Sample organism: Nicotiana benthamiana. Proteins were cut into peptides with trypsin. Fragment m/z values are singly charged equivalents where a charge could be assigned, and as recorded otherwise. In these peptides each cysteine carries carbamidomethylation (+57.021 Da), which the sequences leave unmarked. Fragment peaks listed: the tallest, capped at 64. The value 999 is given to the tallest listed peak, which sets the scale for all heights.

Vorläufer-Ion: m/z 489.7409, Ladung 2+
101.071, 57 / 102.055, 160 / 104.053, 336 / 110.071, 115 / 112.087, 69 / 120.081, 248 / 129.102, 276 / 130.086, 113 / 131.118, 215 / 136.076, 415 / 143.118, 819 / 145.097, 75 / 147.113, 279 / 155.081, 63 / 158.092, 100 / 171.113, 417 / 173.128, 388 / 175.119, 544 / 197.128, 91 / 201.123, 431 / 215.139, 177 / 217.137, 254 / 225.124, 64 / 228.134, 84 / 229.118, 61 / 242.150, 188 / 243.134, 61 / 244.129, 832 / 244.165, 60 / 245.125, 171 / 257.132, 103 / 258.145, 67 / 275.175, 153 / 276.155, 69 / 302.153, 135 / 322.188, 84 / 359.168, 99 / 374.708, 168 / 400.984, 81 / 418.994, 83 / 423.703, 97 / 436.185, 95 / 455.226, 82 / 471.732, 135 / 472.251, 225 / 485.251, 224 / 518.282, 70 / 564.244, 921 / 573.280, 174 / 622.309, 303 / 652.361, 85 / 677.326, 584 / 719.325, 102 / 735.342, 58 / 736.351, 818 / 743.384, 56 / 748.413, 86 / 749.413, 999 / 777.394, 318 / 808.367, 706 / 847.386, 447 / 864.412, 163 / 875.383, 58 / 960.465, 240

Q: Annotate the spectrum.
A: E immonium (102.055), M immonium (104.053), y1-H2O (129.102), y1-NH3 (130.086), a2 (143.118), y1 (147.113), b2 (171.113), int. IGA (242.150), y2-H2O (258.145), y2 (276.155), b3 (302.153), y3 (436.185), y5 (564.244), y6 (677.326), y7 (808.367)

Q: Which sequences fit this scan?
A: {"AVMIGACEK": "almost certain, 99%"}